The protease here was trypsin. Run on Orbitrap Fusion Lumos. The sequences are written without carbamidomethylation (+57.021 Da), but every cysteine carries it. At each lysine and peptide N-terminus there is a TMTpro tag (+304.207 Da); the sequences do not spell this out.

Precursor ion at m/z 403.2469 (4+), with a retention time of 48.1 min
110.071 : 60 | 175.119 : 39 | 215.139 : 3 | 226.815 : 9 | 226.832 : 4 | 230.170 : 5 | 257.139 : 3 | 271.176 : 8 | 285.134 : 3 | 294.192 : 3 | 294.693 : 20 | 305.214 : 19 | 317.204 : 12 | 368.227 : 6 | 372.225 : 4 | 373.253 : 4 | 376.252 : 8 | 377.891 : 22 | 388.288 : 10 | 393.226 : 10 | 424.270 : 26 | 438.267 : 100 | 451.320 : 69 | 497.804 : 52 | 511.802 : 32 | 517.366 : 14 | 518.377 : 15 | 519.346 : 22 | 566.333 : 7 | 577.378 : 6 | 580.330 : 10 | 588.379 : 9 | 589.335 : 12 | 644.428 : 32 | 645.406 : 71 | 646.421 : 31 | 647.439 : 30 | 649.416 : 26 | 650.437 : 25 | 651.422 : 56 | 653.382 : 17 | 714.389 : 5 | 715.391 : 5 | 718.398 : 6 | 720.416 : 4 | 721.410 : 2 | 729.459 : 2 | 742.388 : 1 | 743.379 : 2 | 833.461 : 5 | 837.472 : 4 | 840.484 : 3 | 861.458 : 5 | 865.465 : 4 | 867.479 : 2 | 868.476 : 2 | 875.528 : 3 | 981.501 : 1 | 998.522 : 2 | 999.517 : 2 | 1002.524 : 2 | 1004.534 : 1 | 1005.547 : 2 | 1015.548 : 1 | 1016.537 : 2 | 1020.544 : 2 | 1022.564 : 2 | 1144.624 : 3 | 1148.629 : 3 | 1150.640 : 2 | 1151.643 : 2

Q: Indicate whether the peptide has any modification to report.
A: No modifications to list.

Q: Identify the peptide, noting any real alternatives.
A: ATRIEFHK - 0.99

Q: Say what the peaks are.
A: 110.071 [immonium H], 294.693 [y(2)(2+)], 305.214 [cleaved tag], 317.204 [b(3)(2+)], 368.227 [y(3)(2+)], 376.252 [b(1)], 438.267 [b(5)(2+)], 451.320 [y(1)], 511.802 [b(6)(2+)], 580.330 [b(7)(2+)], 588.379 [y(2)], 729.459 [b(4)-NH3], 875.528 [b(5)]

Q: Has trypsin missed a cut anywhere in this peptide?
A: 1: after R3.

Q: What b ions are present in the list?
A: b1, b3, b5, b6 and b7.

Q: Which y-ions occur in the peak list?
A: y1, y2 and y3.

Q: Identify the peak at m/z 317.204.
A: The ion observed at m/z 317.204 is b(3)(2+). It represents the first 3 residues (ATR), charge 2+.